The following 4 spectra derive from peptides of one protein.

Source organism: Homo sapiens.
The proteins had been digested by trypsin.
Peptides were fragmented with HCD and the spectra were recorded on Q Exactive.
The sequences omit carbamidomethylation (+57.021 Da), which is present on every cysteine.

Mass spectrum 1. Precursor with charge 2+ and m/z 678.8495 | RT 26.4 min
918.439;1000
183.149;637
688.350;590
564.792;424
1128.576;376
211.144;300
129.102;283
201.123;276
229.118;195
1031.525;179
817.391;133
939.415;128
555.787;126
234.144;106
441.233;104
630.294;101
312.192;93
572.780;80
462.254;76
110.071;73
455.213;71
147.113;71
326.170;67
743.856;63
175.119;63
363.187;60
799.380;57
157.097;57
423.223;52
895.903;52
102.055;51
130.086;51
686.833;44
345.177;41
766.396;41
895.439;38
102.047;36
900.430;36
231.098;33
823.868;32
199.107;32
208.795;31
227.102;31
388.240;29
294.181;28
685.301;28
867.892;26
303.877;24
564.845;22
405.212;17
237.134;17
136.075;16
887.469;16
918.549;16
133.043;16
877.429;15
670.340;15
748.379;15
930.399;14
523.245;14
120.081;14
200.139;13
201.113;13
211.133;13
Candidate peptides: {"VEPITEPEVESK": "confident"}
Assigned peaks: y8+ at 918.44; int(PI-CO) at 183.15; y6+ at 688.35; y10++ at 564.79; y10+ at 1128.58; int(PI) at 211.14; y1-H2O+ at 129.10; a2+ at 201.12; b2+ at 229.12; y9+ at 1031.53; y7+ at 817.39; y10-H2O++ at 555.79; y2+ at 234.14; int(EPIT) at 441.23; int(PIT) at 312.19; y4+ at 462.25; int(EPEV) at 455.21; y1+ at 147.11; b3+ at 326.17; y3+ at 363.19; y7-H2O+ at 799.38; Imm-E at 102.06; y1-NH3+ at 130.09; y3-H2O+ at 345.18; b7+ at 766.40; b8+ at 895.44; y8-H2O+ at 900.43; int(TE) at 231.10; int(EP-CO) at 199.11; int(EP) at 227.10; int(PIT-H2O) at 294.18; b8-H2O+ at 877.43; parent-NH3++ at 670.34; b7-H2O+ at 748.38

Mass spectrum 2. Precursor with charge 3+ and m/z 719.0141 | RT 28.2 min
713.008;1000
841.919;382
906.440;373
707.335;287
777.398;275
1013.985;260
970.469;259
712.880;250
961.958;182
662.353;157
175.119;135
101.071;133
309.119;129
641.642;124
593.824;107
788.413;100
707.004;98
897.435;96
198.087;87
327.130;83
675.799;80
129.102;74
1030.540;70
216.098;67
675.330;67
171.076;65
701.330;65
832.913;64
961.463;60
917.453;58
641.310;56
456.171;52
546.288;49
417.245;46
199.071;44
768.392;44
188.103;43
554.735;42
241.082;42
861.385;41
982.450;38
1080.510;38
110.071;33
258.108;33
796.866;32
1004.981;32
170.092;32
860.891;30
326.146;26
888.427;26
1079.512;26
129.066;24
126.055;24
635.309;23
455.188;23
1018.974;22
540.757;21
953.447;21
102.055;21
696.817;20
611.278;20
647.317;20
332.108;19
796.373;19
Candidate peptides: {"QSQEEETHRLEIEEIER": "confident"}
Assigned peaks: parent-H2O+++ at 713.01; y13++ at 841.92; y14++ at 906.44; y12++ at 777.40; y16++ at 1013.99; y15++ at 970.47; y11++ at 712.88; y15-NH3++ at 961.96; y10++ at 662.35; y1+ at 175.12; a1+ at 101.07; y9++ at 593.82; y6+ at 788.41; y14-H2O++ at 897.44; b2-H2O+ at 198.09; b3-NH3+ at 327.13; b11-NH3++ at 675.80; y8+ at 1030.54; b2+ at 216.10; y5+ at 675.33; y13-H2O++ at 832.91; y15-H2O++ at 961.46; y7+ at 917.45; b4-NH3+ at 456.17; y4+ at 546.29; y3+ at 417.25; b2-NH3+ at 199.07; y12-H2O++ at 768.39; a2+ at 188.10; b9-NH3++ at 554.74; b14-NH3++ at 861.39; b16-NH3++ at 982.45; Imm-H at 110.07; int(QE) at 258.11; b13-NH3++ at 796.87; y16-H2O++ at 1004.98; b14-H2O++ at 860.89; b3-H2O+ at 326.15; b4-H2O+ at 455.19; Imm-E at 102.06; b10-NH3++ at 611.28; y15+++ at 647.32; b13-H2O++ at 796.37

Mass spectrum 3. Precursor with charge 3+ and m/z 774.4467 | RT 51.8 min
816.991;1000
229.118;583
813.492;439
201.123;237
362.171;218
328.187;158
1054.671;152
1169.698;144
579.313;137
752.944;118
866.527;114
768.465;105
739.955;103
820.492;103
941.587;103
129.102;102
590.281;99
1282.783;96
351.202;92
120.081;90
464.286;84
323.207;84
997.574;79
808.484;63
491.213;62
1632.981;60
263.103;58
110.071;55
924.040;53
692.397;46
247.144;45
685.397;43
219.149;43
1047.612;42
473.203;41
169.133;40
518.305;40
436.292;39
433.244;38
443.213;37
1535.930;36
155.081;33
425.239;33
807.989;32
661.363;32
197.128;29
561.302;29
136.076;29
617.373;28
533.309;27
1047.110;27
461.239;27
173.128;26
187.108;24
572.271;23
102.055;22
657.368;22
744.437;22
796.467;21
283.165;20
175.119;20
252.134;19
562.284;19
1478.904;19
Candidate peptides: {"VEVFDVPGPVLDLKPVVTNRK": "confident"}
Assigned peaks: y15++ at 816.99; b2+ at 229.12; y7+ at 813.49; a2+ at 201.12; int(VFD) at 362.17; b3+ at 328.19; y9+ at 1054.67; y10+ at 1169.70; int(PGPVLD) at 579.31; y16++ at 866.53; y14++ at 768.47; y13++ at 739.96; y8+ at 941.59; y1-H2O+ at 129.10; b5+ at 590.28; y11+ at 1282.78; int(VPGP) at 351.20; Imm-F at 120.08; int(PGPVL) at 464.29; y18++ at 997.57; y15-NH3++ at 808.48; int(EVFD) at 491.21; y15+ at 1632.98; int(FD) at 263.10; y17++ at 924.04; int(VF) at 247.14; int(VF-CO) at 219.15; y19++ isotope at 1047.61; int(VP-CO) at 169.13; y4+ at 518.31; y14+ at 1535.93; int(PG) at 155.08; int(PVLD) at 425.24; y15-H2O++ at 807.99; int(VP) at 197.13; y5+ at 617.37; y19++ at 1047.11; int(VFDV) at 461.24; b5-H2O+ at 572.27; Imm-E at 102.06; y7-NH3+ at 796.47; int(PGP) at 252.13; a5+ at 562.28; y13+ at 1478.90

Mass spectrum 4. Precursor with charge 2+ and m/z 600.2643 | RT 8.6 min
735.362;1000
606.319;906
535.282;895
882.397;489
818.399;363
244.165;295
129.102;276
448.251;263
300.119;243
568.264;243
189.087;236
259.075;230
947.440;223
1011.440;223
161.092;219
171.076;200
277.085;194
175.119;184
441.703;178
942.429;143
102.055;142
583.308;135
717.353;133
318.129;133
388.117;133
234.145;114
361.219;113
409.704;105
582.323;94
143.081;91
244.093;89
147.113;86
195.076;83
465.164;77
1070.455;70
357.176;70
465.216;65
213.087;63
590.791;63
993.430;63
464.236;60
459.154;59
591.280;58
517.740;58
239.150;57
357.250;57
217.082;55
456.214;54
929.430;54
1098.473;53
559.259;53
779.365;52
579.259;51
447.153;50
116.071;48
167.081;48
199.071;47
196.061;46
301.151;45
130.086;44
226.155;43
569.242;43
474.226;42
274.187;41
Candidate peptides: {"TSEM(+15.99)EASSSVR": "confident"}
Assigned peaks: y7+ at 735.36; y6+ at 606.32; y5+ at 535.28; y8+ at 882.40; y8-CH4SO+ at 818.40; y4+ at 448.25; b3-H2O+ at 300.12; parent-CH4SO++ at 568.26; b2+ at 189.09; int(EM(+15.99)-H2O) at 259.08; y9-CH4SO+ at 947.44; y9+ at 1011.44; a2+ at 161.09; b2-H2O+ at 171.08; int(EM(+15.99)) at 277.09; y1+ at 175.12; y8++ at 441.70; Imm-E at 102.06; y7-H2O+ at 717.35; b3+ at 318.13; y3+ at 361.22; y8-CH4SO++ at 409.70; b4+ at 465.16; y9-H2O+ at 993.43; int(SE) at 217.08; y10+ at 1098.47; b4-H2O+ at 447.15; int(SE-H2O) at 199.07; y2+ at 274.19

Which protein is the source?
Titin (TTN, Q8WZ42).